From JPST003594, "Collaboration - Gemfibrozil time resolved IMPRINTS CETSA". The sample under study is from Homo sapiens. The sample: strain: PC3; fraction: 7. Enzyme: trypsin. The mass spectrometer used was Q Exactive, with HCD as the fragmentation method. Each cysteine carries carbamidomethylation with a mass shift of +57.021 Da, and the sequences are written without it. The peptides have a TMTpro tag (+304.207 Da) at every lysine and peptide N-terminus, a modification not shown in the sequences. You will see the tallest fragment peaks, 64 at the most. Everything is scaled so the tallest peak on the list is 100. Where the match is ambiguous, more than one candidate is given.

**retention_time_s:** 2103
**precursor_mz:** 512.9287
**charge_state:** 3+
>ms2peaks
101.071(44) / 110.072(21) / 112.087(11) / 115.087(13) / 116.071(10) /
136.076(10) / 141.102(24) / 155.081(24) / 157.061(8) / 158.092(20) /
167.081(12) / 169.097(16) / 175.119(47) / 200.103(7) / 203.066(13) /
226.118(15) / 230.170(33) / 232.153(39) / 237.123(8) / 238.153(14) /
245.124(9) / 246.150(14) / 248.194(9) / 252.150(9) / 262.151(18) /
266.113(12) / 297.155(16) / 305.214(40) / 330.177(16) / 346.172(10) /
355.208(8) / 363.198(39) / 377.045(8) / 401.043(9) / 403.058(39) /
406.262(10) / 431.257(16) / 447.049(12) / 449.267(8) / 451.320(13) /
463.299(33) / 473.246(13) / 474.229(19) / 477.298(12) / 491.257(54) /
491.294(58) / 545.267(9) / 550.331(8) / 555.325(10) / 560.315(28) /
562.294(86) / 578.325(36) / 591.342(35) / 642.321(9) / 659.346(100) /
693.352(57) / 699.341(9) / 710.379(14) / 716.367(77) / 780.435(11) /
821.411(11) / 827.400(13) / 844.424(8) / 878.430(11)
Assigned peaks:
175.119 → y_1
262.151 → y_2
363.198 → y_3
491.257 → y_4
562.294 → y_5
659.346 → y_6
330.177 → y_6^2
716.367 → y_7
844.424 → y_8
491.294 → b_1
578.325 → b_2
693.352 → b_3
821.411 → b_4
878.430 → b_5
158.092 → y_1-NH3
245.124 → y_2-NH3
346.172 → y_3-NH3
473.246 → y_4-H2O
474.229 → y_4-NH3
237.123 → y_4-H2O^2
545.267 → y_5-NH3
642.321 → y_6-NH3
699.341 → y_7-NH3
827.400 → y_8-NH3
560.315 → b_2-H2O
463.299 → a_1
550.331 → a_2
141.102 → internal PA-CO
155.081 → internal GP
169.097 → internal PA
200.103 → internal AQ
203.066 → internal SD
226.118 → internal GPA
297.155 → internal PAQ
101.071 → immonium Q
112.087 → immonium R-NH3
305.214 → intact tag
Proposed peptide: WSDQGPAQTSR
Confidence in the match: 0.99
Modified residues: only the fixed ones; Theoretical neutral mass: 1535.7653 Da; Matched intensity: 71%; Bond coverage: 10 of 10; Protein match: 182 kDa tankyrase-1-binding protein (TNKS1BP1, Q9C0C2); Protein positions: 1532-1542; Stretches of unproven order: none